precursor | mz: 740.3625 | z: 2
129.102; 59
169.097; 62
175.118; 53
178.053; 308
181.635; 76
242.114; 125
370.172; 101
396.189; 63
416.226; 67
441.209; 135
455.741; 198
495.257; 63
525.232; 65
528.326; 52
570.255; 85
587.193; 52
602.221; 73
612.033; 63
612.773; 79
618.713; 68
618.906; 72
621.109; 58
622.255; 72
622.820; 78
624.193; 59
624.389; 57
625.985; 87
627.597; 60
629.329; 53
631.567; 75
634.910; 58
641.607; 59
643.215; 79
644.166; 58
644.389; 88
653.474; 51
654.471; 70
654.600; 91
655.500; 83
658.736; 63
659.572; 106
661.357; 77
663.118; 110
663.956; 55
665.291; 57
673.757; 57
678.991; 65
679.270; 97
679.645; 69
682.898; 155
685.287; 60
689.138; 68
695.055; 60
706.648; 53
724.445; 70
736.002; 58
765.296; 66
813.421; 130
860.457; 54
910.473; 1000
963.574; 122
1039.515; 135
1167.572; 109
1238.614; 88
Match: [+57.0215]-SPAGAEPPSAAAPSGR
Match probability: 0.65
Lower-ranked matches: n/a
Assigned peaks: 175.118 y1+, 416.226 y4+, 813.421 y9+, 910.473 y10+, 455.741 y10++, 1039.515 y11+, 1167.572 y13+, 1238.614 y14+, 242.114 b2+, 370.172 b4+, 441.209 b5+, 570.255 b6+, 495.257 internal PPSAAA

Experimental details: The sample was sourced from Mus musculus. Recorded for this sample: material: keratinocytes; genotype: Cre-inducible TurboID-MAP3K1 transgenic. Protease for the digest: trypsin. Fragmentation was carried out by HCD, with Orbitrap Eclipse as the instrument.